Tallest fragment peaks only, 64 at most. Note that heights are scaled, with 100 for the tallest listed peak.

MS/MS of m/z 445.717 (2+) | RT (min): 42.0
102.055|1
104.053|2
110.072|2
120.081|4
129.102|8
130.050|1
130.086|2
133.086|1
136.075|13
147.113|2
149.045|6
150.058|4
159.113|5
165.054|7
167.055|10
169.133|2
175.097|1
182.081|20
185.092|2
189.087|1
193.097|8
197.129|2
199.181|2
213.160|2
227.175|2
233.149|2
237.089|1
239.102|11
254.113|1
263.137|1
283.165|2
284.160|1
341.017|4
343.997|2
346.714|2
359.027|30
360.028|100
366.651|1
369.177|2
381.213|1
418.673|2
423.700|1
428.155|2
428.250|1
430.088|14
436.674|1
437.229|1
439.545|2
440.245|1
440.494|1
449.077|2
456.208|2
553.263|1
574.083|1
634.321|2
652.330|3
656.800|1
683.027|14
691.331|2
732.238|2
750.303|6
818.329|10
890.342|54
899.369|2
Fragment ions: 182.081 = y1 +Y, 239.102 = y2 +G, 185.092 = b2 +SP, 369.177 = b4 +SP, 456.208 = b5 +S, 553.263 = b6 +P, 652.330 = b7 +V, 254.113 = b3-H2O, 634.321 = b7-H2O, 136.075 = imm. Y
Proposed peptide: SPSPSPVGY - 99%
Intensity explained: 14%; Bond coverage: 6 of 8; Species: Homo sapiens; Neutral mass: 889.419 Da; Order not shown by the fragments: S1-P2, S3-P4

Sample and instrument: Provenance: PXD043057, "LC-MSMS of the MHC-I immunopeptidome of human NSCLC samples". Taxonomy: Homo sapiens. Sample conditions: material: lung tumor tissue; clinical group: non-small cell lung carcinoma; extract: MHC class I immunoprecipitation (W6/32), eluted peptides. Measurement was carried out with no protease digestion. The mass spectrometer used for acquisition was orbitrap.